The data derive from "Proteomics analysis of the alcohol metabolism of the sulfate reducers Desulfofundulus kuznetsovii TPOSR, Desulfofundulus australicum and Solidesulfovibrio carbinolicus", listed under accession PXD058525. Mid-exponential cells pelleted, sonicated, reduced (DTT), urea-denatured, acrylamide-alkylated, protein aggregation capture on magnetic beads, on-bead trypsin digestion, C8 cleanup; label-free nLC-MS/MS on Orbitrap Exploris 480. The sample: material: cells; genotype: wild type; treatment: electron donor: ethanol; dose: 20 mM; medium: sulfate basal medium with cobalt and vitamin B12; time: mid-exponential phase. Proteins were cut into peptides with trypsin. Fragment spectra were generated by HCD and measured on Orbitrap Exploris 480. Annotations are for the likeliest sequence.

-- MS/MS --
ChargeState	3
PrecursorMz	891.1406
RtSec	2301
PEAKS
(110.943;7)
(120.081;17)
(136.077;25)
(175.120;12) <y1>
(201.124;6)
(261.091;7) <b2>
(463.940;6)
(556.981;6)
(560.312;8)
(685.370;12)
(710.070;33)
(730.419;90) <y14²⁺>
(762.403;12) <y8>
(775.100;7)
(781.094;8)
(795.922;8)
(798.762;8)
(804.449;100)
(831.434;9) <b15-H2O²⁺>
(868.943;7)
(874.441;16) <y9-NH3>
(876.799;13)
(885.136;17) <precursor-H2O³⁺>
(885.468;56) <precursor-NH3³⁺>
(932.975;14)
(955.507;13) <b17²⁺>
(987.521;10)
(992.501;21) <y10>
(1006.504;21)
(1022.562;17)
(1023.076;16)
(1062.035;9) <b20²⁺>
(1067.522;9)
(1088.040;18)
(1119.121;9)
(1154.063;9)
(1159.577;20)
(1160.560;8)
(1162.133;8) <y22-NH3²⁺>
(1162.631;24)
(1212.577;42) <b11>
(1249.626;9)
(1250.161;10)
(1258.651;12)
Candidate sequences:
1) MEAPDRNLGLDLVRVTEAAALSSSR (prob. 0.90)
Elemental formula: C111H191N35O39S
Calculated monoisotopic mass: 2670.3759 Da
Bonds covered: 6 of 24
Observed mass: 2670.400 Da
Order taken from the database: M1-E2, A3-D11, L12-V15, T16-E17, L21-S24